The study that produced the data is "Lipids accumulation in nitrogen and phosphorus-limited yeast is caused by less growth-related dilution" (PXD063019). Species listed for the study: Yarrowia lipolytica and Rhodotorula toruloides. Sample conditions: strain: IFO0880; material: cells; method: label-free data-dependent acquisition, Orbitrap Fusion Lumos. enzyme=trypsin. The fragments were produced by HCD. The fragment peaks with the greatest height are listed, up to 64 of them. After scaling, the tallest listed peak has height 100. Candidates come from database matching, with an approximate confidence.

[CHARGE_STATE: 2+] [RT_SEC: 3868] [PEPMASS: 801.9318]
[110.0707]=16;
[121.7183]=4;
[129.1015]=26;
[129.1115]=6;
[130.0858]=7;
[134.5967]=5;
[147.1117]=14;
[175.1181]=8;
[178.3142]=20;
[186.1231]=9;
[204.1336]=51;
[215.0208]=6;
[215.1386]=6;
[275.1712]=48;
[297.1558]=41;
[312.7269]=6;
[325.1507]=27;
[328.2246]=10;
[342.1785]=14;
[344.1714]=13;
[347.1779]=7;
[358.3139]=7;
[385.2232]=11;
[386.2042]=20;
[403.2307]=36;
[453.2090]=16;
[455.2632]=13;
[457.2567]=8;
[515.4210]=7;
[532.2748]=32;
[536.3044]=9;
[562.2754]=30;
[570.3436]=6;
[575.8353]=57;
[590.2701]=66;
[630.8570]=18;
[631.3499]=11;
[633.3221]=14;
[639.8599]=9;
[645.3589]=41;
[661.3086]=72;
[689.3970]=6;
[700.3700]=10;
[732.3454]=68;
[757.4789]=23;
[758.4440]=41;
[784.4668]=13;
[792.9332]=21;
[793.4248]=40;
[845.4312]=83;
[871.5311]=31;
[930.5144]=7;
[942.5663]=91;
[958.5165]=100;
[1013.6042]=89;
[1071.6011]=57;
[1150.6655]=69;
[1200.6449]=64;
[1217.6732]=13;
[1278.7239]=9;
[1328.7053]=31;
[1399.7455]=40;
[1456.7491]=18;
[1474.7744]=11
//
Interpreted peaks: y1 at 147.1117, y2 at 204.1336, y3 at 275.1712, y4 at 403.2307, y5 at 532.2748, y6 at 645.3589, y7 at 758.4440, y8 at 871.5311, y9 at 942.5663, y10 at 1013.6042, y11 at 1150.6655, y11++ at 575.8353, y12 at 1278.7239, y12++ at 639.8599, y13++ at 689.3970, b4 at 325.1507, b5 at 453.2090, b6 at 590.2701, b7 at 661.3086, b8 at 732.3454, b9 at 845.4312, b10 at 958.5165, b11 at 1071.6011, b11++ at 536.3044, b12 at 1200.6449, b13 at 1328.7053, b14 at 1399.7455, b14++ at 700.3700, b15 at 1456.7491, y1-H2O at 129.1015, y1-NH3 at 130.0858, y2-H2O at 186.1231, y4-H2O at 385.2232, y4-NH3 at 386.2042, y12-H2O++ at 630.8570, y12-NH3++ at 631.3499, a4 at 297.1558, a6 at 562.2754, a10 at 930.5144, p-H2O++ at 792.9332, p-NH3++ at 793.4248, internal GGVQ at 342.1785, imm H at 110.0707
ID: (pyro)-QGGVQHAALLLEQAGK - very high, 99%
Elemental formula: C70H115N21O22
Monoisotopic mass: 1601.8526 Da
Explained intensity: 88%
Observed mass: 1601.849 Da